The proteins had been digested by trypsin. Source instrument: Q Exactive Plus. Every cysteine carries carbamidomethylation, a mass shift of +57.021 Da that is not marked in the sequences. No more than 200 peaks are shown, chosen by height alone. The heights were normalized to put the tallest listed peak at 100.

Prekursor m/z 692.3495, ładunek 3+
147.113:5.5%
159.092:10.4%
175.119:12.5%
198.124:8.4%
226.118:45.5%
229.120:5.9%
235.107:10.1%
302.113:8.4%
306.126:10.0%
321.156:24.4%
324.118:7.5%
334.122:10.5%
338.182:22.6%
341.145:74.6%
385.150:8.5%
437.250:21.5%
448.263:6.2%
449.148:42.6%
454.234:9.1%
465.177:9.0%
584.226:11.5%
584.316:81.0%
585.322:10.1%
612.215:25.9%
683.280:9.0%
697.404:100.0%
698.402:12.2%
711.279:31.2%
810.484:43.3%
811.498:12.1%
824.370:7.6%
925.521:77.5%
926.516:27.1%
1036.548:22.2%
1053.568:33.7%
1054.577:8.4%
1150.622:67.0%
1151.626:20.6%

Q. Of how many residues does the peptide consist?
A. It has 16 residues.

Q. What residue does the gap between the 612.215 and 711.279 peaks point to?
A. The match is valine (V): gap 99.064, residue mass 99.068.

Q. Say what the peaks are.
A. y1 = 175.119; y2 = 338.182; y3 = 437.250; y4 = 584.316; y5 = 697.404; y6 = 810.484; y7 = 925.521; y8 = 1053.568; y9 = 1150.622; b2 = 334.122; b3 = 449.148; b4 = 612.215; b5 = 711.279; b6 = 824.370; y2-NH3 = 321.156; y8-NH3 = 1036.548; b3-CH4SO = 385.150; a2 = 306.126; a5 = 683.280; internal-PQ-CO = 198.124; internal-PQ = 226.118; internal-DI = 229.120; internal-WD = 302.113; internal-PQD = 341.145; internal-WDY = 465.177; imm W = 159.092; y4 iso1 = 585.322; y5 iso1 = 698.402; y7 iso1 = 926.516; y8 iso1 = 1054.577; y9 iso1 = 1151.626

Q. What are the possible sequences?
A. M[Oxidation]WDYVLTPQDILFVYR
Certainty: highly likely, 85%
Alternatives: MW[Oxidation]DYVLTPQDILFVYR (less likely, 15%)

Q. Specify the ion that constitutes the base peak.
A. mz=697.404; ion=y5; description=the last 5 residues (LFVYR), charge 1+

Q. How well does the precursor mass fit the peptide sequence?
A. Error +1.6 ppm vs. calculated m/z 692.3484.

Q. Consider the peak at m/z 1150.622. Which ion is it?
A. Assignment for m/z 1150.622: y9, i.e. the last 9 residues (PQDILFVYR), charge 1+.